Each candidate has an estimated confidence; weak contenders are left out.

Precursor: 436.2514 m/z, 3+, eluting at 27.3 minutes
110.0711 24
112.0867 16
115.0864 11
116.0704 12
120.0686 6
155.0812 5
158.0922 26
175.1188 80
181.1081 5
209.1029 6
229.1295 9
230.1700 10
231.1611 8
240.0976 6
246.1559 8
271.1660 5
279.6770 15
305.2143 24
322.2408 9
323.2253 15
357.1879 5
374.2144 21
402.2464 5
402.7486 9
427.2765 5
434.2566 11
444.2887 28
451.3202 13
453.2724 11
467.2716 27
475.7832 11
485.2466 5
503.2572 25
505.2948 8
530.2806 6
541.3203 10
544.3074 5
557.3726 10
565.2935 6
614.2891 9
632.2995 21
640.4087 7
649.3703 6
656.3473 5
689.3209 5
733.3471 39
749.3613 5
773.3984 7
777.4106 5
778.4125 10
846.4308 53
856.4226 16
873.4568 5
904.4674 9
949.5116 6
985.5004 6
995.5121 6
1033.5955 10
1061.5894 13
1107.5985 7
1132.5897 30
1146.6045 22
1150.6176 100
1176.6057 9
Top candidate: (tmtpro)-RLTEEQAR
Confidence: leaning, 65%
Next best: (tmtpro)-RITEEQAR - doubtful, 35%
These differ only by I and L, which have the same mass.
Fragment assignments under the best match: 175.1188 is y1 | 846.4308 is y7 | 733.3471 is y6 | 467.2716 is b5 2+ | 158.0922 is y1-NH3 | 503.2572 is y4 | 305.2143 is tag ion | 374.2144 is y3 | 632.2995 is y5 | 112.0867 is R-NH3 immonium | 1061.5894 is b6 | 557.3726 is b2-NH3 | 1033.5955 is a6 | 229.1295 is y2-NH3 | 614.2891 is y5-H2O | 402.7486 is b4 2+ | 246.1559 is y2 | 231.1611 is b1 2+ | 485.2466 is y4-H2O | 357.1879 is y3-NH3

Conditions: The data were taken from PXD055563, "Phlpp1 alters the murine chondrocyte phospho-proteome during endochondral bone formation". Taxon: Mus musculus. The sample: material: chondrocytes; extract: total protein (unenriched); fraction: 07. Enzyme used for proteolysis: trypsin. Mass spectrometer used: Orbitrap Fusion Lumos.